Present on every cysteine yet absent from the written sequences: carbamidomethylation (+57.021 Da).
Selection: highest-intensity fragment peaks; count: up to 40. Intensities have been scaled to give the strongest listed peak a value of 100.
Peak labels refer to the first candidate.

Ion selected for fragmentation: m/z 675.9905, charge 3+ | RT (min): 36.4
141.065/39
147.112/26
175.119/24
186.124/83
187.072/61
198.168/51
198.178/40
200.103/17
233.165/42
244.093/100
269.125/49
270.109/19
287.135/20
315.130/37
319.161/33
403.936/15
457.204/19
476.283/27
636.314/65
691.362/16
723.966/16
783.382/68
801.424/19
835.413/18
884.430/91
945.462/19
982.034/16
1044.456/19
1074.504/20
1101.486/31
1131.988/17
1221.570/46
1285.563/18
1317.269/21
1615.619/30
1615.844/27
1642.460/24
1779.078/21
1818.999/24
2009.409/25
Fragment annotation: y(1) = 147.112; y(3) = 319.161; y(7) = 691.362; y(12) = 1285.563; b(2) = 187.072; b(3) = 244.093; b(4) = 315.130; b(6) = 457.204; y(10)-CH4SO = 945.462; y(11)-CH4SO = 1074.504; y(12)-CH4SO = 1221.570; a(4) = 287.135; int GAA = 200.103
Suggested sequence: AN[Deamidated]GAAAVGKFEGNM[Oxidation]GTTLGDK (fairly confident, 90%)
PTMs: deamidation on N2 and oxidation on M14 | Elemental formula: C84H136N24O32S | Monoisotopic mass: 2024.9473 Da | Precursor error: +1.2 ppm | Source protein: Fructose-bisphosphate aldolase (P53442) | Protein positions: 334-354 | Taxon: Schistosoma mansoni | Neutral mass: 2024.950 Da | Residues whose order the peaks leave open: A1-N2, V7-K9, F10-M14, G15-L18, G19-D20

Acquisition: The origin of the sample is Schistosoma mansoni. Sample details: material: esophageal fragment; time: adult, 45 days after mouse infection. The proteins underwent trypsin digestion.